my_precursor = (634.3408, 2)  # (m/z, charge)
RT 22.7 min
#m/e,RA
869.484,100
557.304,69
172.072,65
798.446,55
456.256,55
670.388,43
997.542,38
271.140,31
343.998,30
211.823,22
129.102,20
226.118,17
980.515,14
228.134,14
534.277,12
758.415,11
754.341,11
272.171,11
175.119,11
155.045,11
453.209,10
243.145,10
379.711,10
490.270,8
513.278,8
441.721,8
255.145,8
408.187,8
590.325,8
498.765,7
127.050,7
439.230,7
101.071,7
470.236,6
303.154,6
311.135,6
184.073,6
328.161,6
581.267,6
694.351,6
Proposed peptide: GNVQAQITPSPR (99%)
Modified residues: none; Calculated mass: 1266.6680 Da; Precursor error: -0.8 ppm; Share of listed intensity explained: 75%; Bonds covered: 9 of 11; Protein match: Vitellogenin-1 (VTG1, P87498); Precursor neutral mass: 1266.667 Da; Residues whose order the peaks leave open: G1-N2, P9-S10
Assignments: 101.071: Q immonium, 155.045: b2-NH3+, 172.072: b2+, 175.119: y1+, 228.134: int. VQ, 243.145: a3+, 255.145: y2-NH3+, 271.140: b3+, 272.171: y2+, 328.161: int. QAQ, 439.230: y4-NH3+, 453.209: b5-NH3+, 456.256: y4+, 470.236: b5+, 490.270: y9-H2O++, 557.304: y5+, 581.267: b6-NH3+, 670.388: y6+, 694.351: b7-NH3+, 798.446: y7+, 869.484: y8+, 980.515: y9-NH3+, 997.542: y9+

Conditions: Digested with trypsin. Spectra were acquired by HCD fragmentation.